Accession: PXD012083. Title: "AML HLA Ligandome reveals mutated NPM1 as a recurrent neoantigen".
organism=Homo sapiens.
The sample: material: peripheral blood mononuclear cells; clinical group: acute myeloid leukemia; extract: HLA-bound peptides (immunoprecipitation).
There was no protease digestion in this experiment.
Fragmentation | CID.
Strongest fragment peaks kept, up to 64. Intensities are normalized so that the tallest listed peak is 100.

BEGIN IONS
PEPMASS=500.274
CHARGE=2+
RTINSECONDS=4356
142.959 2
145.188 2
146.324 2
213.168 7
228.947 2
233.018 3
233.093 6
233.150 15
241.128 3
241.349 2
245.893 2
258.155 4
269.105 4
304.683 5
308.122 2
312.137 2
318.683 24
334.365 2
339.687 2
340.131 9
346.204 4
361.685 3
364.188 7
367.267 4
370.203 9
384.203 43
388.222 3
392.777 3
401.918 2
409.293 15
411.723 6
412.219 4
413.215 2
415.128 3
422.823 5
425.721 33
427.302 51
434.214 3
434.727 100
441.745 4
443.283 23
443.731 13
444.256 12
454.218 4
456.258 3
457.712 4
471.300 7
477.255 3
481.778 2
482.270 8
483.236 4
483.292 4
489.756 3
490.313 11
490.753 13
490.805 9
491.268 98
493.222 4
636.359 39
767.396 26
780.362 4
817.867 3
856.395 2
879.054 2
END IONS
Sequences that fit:
- TRLQHMTL, probability 80%
- anything else, probability 20%
Observed mass: 998.533 Da
Peak labels:
233.150 → y2 +TL
364.188 → y3 +M
258.155 → b2 +TR
636.359 → b5 +LQH
318.683 → b5²⁺
767.396 → b6 +M
384.203 → b6²⁺
434.727 → b7²⁺ +T
483.236 → y4-H2O
241.128 → b2-NH3
482.270 → b4-NH3
425.721 → b7-H2O²⁺
491.268 → parent-H2O²⁺
233.093 → internal MT
269.105 → internal HM